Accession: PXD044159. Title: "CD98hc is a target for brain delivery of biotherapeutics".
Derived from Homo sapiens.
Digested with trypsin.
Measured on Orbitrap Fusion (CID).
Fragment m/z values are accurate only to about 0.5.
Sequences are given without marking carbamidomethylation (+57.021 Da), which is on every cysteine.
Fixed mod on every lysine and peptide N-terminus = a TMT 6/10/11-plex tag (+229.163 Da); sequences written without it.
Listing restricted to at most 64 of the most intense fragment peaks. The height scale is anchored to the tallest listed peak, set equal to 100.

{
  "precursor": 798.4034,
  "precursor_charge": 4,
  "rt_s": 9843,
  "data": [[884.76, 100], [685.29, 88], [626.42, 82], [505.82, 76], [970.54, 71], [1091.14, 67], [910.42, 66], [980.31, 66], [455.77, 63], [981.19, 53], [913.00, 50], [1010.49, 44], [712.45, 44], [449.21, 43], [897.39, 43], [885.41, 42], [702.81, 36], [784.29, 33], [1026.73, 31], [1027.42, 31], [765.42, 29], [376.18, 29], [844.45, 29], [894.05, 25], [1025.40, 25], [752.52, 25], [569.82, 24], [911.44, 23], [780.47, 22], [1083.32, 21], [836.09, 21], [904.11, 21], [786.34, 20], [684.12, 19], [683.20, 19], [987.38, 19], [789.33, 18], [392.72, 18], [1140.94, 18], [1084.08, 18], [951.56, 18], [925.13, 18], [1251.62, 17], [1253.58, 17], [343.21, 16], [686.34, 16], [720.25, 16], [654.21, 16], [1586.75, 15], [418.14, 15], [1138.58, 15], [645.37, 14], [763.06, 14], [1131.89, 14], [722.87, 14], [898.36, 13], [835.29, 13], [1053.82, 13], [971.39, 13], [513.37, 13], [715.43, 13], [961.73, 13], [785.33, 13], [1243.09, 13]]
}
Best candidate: AEPQELLQLDGYTVDYTDPQPGLEGGR (prob. 0.90)
Modified residues: only the fixed ones | Theoretical neutral mass: 3189.5669 Da | Precursor error: +5.5 ppm | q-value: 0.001 | From protein: Calcium-dependent secretion activator 1 (CADPS, Q9ULU8) | Location: 564-590 | Taxon: Homo sapiens | Residues whose order the peaks leave open: A1-E5, Y16-T17, P19-Q20, P21-L23, E24-R27
Fragment ions: [(418.14, "y4+"), (685.29, "y7+ +PGL"), (343.21, "y7++"), (910.42, "y9+ +PQ"), (455.77, "y9++"), (1025.40, "y10+ +D"), (513.37, "y10++"), (645.37, "y12++ +YT"), (702.81, "y13++ +D"), (752.52, "y14++ +V"), (913.00, "y17++ +GYT"), (970.54, "y18++ +D"), (1026.73, "y19++ +L"), (1091.14, "y20++ +Q"), (784.29, "b5+"), (897.39, "b6+ +L"), (449.21, "b6++"), (1010.49, "b7+ +L"), (505.82, "b7++"), (1138.58, "b8+ +Q"), (1251.62, "b9+ +L"), (626.42, "b9++"), (712.45, "b11++ +DG"), (1586.75, "b12+ +Y"), (844.45, "b13++ +T"), (894.05, "b14++ +V"), (951.56, "b15++ +D"), (1140.94, "b18++ +YTD"), (1253.58, "b20++ +PQ"), (884.76, "y16++ or b14-H2O++"), (686.34, "y7+ iso1"), (785.33, "b5+ iso1"), (898.36, "b6+ iso1"), (911.44, "y9+ iso1")]